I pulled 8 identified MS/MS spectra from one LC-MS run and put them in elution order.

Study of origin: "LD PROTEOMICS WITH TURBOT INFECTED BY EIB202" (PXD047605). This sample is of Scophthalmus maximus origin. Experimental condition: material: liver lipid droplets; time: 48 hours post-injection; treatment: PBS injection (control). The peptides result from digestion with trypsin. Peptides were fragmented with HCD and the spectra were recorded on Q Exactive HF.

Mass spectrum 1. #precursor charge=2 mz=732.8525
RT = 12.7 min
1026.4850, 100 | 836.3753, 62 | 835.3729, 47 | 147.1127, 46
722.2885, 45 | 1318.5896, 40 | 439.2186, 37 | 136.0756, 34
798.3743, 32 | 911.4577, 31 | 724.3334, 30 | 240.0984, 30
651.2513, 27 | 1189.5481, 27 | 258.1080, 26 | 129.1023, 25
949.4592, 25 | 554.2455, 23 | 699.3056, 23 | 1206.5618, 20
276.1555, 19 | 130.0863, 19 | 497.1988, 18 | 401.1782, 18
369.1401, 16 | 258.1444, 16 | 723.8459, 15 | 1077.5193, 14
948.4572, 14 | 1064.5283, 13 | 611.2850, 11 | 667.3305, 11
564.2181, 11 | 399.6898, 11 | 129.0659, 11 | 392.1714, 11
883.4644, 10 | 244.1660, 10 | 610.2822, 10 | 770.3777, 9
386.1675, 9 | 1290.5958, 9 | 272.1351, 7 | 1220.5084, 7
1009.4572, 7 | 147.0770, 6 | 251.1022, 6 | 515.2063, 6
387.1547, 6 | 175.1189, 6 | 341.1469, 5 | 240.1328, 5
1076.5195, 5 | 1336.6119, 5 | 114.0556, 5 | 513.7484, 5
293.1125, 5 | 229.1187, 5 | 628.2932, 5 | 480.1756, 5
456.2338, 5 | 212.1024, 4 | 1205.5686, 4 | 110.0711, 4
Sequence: RDEPSNVIDYEK 99%
Chemical formula: C62H97N17O24; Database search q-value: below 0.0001; Stretches of unproven order: R1-D2, P4-N6
Peak annotations: 147.1127 [y1], 276.1555 [y2], 439.2186 [y3], 554.2455 [y4], 667.3305 [y5], 1064.5283 [y9], 272.1351 [b2], 401.1782 [b3], 699.3056 [b6], 798.3743 [b7], 399.6898 [b7^2+], 911.4577 [b8], 456.2338 [b8^2+], 1026.4850 [b9], 513.7484 [b9^2+], 1189.5481 [b10], 1318.5896 [b11], 129.1023 [y1-H2O], 130.0863 [y1-NH3], 258.1444 [y2-H2O], 949.4592 [y8-H2O], 1290.5958 [y11-H2O], 341.1469 [b6-H2O^2+], 1009.4572 [b9-NH3], 770.3777 [a7], 883.4644 [a8], 723.8459 [p-H2O^2+], 724.3334 [p-NH3^2+], 229.1187 [int(ID)], 293.1125 [int(YE)], 136.0756 [imm(Y)]

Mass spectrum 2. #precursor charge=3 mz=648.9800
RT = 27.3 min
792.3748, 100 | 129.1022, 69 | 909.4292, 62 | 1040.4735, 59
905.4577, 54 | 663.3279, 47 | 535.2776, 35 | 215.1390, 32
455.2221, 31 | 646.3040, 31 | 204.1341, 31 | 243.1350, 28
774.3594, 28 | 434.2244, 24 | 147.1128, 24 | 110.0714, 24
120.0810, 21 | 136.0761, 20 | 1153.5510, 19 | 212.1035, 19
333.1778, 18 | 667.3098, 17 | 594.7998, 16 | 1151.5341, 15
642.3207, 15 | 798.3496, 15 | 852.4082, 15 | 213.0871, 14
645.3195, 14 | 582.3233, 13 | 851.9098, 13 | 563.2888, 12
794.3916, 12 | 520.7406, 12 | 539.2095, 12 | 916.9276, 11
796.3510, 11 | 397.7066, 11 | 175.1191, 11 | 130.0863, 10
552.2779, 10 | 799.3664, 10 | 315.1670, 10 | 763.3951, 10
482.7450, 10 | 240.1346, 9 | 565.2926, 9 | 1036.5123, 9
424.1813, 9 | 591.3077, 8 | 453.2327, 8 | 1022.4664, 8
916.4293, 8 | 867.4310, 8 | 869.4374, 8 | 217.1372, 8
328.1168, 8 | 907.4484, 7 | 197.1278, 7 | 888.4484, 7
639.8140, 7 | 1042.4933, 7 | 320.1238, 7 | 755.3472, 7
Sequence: LEKPNPDDMLEQTTEGK 99%
Chemical formula: C81H133N21O32S; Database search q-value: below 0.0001; Stretches of unproven order: K3-N5, P6-D7
Peak annotations: 147.1128 [y1], 204.1341 [y2], 333.1778 [y3], 434.2244 [y4], 535.2776 [y5], 663.3279 [y6], 792.3748 [y7], 905.4577 [y8], 453.2327 [y8^2+], 1036.5123 [y9], 1151.5341 [y10], 851.9098 [y15^2+], 916.4293 [y16^2+], 243.1350 [b2], 582.3233 [b5], 794.3916 [b7], 397.7066 [b7^2+], 909.4292 [b8], 455.2221 [b8^2+], 1040.4735 [b9], 520.7406 [b9^2+], 1153.5510 [b10], 129.1022 [y1-H2O], 130.0863 [y1-NH3], 315.1670 [y3-H2O], 645.3195 [y6-H2O], 646.3040 [y6-NH3], 774.3594 [y7-H2O], 888.4484 [y8-NH3], 565.2926 [b5-NH3], 1022.4664 [b9-H2O], 215.1390 [a2], 212.1035 [int(PN)], 213.0871 [int(PD)], 328.1168 [int(PDD)], 424.1813 [int(PNPD)], 539.2095 [int(PNPDD)], 852.4082 [y15^2+ iso1], 916.9276 [y16^2+ iso1]

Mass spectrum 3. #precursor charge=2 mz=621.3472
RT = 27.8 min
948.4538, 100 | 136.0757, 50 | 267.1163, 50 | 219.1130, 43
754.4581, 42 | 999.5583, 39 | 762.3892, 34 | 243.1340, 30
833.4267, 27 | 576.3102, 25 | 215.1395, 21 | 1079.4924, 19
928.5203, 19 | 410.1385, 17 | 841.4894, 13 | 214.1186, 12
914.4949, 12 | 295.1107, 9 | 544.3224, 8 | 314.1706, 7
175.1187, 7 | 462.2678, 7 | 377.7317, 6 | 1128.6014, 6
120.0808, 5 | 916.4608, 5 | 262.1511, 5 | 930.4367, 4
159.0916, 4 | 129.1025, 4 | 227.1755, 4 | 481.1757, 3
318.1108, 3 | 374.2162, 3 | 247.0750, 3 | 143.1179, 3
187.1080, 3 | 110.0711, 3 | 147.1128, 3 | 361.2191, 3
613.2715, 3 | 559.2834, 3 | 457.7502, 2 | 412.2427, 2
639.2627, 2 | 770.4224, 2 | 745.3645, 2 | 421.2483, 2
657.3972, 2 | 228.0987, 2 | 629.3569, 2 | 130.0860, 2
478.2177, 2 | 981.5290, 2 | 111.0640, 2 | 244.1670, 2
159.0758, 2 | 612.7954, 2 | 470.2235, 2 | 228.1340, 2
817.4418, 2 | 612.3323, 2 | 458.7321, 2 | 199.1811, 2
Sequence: IEASSPLGLQAR 99%
Chemical formula: C53H92N16O18; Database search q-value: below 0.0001; Stretches of unproven order: P6-L7, G8-L9, Q10-A11
Peak annotations: 175.1187 [y1], 374.2162 [y3], 544.3224 [y5], 754.4581 [y7], 377.7317 [y7^2+], 841.4894 [y8], 421.2483 [y8^2+], 928.5203 [y9], 999.5583 [y10], 1128.6014 [y11], 243.1340 [b2], 314.1706 [b3], 412.2427 [y8-H2O^2+], 470.2235 [b5-H2O], 215.1395 [a2]
Another precursor seems to contribute: YMDAWNTVSR (2+, m/z 621.78): 262.1511 [y2], 295.1107 [b2], 361.2191 [y3], 410.1385 [b3], 462.2678 [y4], 481.1757 [b4], 576.3102 [y5], 762.3892 [y6], 833.4267 [y7], 948.4538 [y8], 1079.4924 [y9]

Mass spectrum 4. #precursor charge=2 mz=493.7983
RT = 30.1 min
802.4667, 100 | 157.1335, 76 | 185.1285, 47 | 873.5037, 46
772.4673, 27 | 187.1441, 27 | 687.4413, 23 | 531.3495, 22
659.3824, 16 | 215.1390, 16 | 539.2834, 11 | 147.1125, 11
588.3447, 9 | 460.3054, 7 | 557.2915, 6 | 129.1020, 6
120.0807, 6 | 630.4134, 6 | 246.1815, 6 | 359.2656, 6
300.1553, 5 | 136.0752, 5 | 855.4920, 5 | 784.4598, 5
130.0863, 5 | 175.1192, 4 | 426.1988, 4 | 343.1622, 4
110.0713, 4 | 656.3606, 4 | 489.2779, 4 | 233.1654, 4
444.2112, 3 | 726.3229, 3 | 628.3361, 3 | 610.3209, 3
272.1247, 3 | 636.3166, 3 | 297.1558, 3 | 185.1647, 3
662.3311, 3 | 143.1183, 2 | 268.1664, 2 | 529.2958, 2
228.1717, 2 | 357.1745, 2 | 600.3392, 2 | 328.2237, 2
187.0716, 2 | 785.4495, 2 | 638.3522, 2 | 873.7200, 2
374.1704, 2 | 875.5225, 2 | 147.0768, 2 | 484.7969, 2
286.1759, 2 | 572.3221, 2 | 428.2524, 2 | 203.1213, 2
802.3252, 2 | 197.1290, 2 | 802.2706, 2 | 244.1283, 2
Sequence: LADGVATLVK 99%
Chemical formula: C44H79N11O14; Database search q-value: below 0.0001; Stretches of unproven order: A6-T7
Peak annotations: 147.1125 [y1], 246.1815 [y2], 359.2656 [y3], 531.3495 [y5], 630.4134 [y6], 687.4413 [y7], 802.4667 [y8], 873.5037 [y9], 185.1285 [b2], 300.1553 [b3], 357.1745 [b4], 628.3361 [b7], 129.1020 [y1-H2O], 130.0863 [y1-NH3], 228.1717 [y2-H2O], 784.4598 [y8-H2O], 855.4920 [y9-H2O], 428.2524 [y9-H2O^2+], 610.3209 [b7-H2O], 157.1335 [a2], 600.3392 [a7], 484.7969 [p-H2O^2+], 187.0716 [int(AD)], 268.1664 [int(ATL-H2O)], 272.1247 [int(DGV)], 286.1759 [int(ATL)], 343.1622 [int(ADGV)]
Another precursor seems to contribute: TLLAQTLAR (2+, m/z 493.80): 175.1192 [y1], 215.1390 [b2], 328.2237 [b3], 588.3447 [y5], 659.3824 [y6], 772.4673 [y7]

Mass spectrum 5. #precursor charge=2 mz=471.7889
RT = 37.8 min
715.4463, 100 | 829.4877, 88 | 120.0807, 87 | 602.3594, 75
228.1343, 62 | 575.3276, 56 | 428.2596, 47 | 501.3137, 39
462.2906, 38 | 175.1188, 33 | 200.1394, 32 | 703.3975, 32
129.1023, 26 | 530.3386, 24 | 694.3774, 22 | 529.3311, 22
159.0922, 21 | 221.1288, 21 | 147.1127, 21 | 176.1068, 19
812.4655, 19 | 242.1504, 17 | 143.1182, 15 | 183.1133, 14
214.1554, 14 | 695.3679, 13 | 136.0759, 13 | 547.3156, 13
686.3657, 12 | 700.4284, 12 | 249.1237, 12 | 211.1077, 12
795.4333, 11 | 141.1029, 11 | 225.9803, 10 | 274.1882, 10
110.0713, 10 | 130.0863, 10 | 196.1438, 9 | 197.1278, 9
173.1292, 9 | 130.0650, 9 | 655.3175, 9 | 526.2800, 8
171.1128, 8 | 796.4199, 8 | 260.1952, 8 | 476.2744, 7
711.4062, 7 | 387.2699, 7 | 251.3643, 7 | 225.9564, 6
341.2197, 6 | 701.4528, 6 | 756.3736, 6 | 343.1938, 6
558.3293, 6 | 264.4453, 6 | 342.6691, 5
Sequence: INLTNIVR 99%
Chemical formula: C41H75N13O12; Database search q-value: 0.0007; Stretches of unproven order: none
Peak annotations: 175.1188 [y1], 274.1882 [y2], 387.2699 [y3], 501.3137 [y4], 602.3594 [y5], 715.4463 [y6], 829.4877 [y7], 228.1343 [b2], 341.2197 [b3], 812.4655 [y7-NH3], 211.1077 [b2-NH3], 200.1394 [a2]

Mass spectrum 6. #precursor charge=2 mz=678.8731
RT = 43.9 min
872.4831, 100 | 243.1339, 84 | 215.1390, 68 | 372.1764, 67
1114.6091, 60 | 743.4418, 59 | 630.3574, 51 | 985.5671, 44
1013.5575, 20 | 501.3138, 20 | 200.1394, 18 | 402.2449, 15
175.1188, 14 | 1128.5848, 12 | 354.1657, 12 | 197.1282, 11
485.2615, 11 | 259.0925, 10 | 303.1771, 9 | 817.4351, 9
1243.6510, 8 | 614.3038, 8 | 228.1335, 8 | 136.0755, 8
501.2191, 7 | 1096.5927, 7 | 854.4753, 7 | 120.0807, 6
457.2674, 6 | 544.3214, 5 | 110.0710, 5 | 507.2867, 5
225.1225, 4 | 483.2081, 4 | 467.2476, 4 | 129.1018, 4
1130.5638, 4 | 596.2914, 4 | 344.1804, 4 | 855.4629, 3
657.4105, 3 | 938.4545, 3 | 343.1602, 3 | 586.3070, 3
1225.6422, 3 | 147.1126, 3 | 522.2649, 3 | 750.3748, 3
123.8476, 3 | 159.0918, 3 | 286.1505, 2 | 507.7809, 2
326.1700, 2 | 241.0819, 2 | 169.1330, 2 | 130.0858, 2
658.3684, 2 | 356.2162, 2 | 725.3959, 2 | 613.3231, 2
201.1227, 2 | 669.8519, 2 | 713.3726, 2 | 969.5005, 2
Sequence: LEEIEIEVVQR 99%
Chemical formula: C59H101N15O21; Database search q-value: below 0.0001; Stretches of unproven order: none
Peak annotations: 175.1188 [y1], 303.1771 [y2], 402.2449 [y3], 501.3138 [y4], 630.3574 [y5], 743.4418 [y6], 872.4831 [y7], 985.5671 [y8], 1114.6091 [y9], 1243.6510 [y10], 243.1339 [b2], 372.1764 [b3], 485.2615 [b4], 614.3038 [b5], 286.1505 [y2-NH3], 854.4753 [y7-H2O], 855.4629 [y7-NH3], 1096.5927 [y9-H2O], 1225.6422 [y10-H2O], 225.1225 [b2-H2O], 354.1657 [b3-H2O], 467.2476 [b4-H2O], 596.2914 [b5-H2O], 215.1390 [a2], 344.1804 [a3], 457.2674 [a4], 586.3070 [a5], 200.1394 [int(VQ-CO)], 228.1335 [int(VQ)], 241.0819 [int(EE-H2O)], 259.0925 [int(EE)], 356.2162 [int(IEI)], 501.2191 [int(EEIE)]

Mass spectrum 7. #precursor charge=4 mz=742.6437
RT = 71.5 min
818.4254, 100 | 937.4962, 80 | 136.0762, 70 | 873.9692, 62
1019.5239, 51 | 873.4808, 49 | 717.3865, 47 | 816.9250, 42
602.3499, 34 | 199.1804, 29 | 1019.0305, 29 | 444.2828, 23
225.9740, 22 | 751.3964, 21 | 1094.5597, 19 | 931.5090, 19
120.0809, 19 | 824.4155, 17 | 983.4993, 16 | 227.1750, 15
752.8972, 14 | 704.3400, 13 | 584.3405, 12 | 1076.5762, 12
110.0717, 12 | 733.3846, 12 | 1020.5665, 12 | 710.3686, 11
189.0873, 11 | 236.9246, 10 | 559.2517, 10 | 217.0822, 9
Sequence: ILETDHFALVVHEQIQYLTDGTPSLK 90%
Chemical formula: C135H211N33O42; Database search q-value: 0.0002; Stretches of unproven order: E3-E13, G21-T22, P23-K26
Peak annotations: 444.2828 [y4], 602.3499 [y6], 717.3865 [y7], 818.4254 [y8], 931.5090 [y9], 1094.5597 [y10], 227.1750 [b2], 752.8972 [b13^2+], 816.9250 [b14^2+], 873.4808 [b15^2+], 937.4962 [b16^2+], 1019.0305 [b17^2+], 584.3405 [y6-H2O], 1076.5762 [y10-H2O], 199.1804 [a2], 189.0873 [int(TD-CO)], 217.0822 [int(TD)], 110.0717 [imm(H)], 120.0809 [imm(F)], 136.0762 [imm(Y)], 1019.5239 [b17^2+ iso1]

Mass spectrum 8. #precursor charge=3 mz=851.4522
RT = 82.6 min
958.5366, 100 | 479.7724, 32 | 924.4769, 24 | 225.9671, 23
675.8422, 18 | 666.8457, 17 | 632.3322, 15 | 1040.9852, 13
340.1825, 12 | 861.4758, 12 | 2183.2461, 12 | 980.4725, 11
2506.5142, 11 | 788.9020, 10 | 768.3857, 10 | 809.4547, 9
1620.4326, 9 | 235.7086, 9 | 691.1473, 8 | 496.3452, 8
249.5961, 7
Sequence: LREPDVVDPLESMLPPEFSILR 90%
Chemical formula: C115H186N28O35S; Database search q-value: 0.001; Stretches of unproven order: L1-V7, P9-E11, M13-L14, P16-R22
Peak annotations: 861.4758 [y7], 958.5366 [y8], 479.7724 [y8^2+], 809.4547 [b7], 924.4769 [b8], 632.3322 [b11^2+], 675.8422 [b12^2+], 666.8457 [b12-H2O^2+], 788.9020 [b14-H2O^2+]